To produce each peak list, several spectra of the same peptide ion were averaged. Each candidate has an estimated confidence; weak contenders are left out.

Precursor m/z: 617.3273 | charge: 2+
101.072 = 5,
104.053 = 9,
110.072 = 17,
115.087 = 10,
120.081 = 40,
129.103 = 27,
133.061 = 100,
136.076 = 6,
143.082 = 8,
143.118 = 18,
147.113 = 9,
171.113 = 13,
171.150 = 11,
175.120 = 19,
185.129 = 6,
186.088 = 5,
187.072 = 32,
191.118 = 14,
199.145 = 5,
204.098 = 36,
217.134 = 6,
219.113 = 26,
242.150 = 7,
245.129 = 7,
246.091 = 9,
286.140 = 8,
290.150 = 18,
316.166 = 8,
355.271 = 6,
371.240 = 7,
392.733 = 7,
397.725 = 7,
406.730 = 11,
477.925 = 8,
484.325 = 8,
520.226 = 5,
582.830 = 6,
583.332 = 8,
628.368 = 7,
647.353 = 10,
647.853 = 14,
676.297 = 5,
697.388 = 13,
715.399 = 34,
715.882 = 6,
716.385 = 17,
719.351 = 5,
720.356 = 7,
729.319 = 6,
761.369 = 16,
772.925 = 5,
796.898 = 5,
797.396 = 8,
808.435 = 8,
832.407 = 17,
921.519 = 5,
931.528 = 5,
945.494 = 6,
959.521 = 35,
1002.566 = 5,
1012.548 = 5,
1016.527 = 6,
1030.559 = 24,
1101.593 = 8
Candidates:
#1 KLLTGDSPFAAN | 0.99
Modifications: none
Molecular formula: C55H88N14O18
Calculated monoisotopic mass: 1232.6401 Da
Matched intensity: 56%
Bond coverage: 7 of 11
Taxon: Escherichia coli
Stretches of unproven order: K1-L3, T4-D6
Explained peaks: [(115.09, "int AA-CO"), (120.08, "imm F"), (133.06, "y1"), (143.08, "int AA"), (186.09, "y2-H2O"), (187.07, "y2-NH3"), (191.12, "int FA-CO"), (204.10, "y2"), (217.13, "int PF-CO"), (219.11, "int FA"), (245.13, "int PF"), (290.15, "int FAA"), (316.17, "int PFA"), (355.27, "b3"), (397.73, "b8-H2O(2+)"), (406.73, "b8(2+)"), (628.37, "b6"), (697.39, "b7-H2O"), (715.40, "b7"), (931.53, "a9"), (959.52, "b9"), (1002.57, "a10"), (1012.55, "b10-H2O"), (1030.56, "b10"), (1101.59, "b11")]

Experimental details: Sample source (organism): Escherichia coli. MS/MS fragmentation: HCD.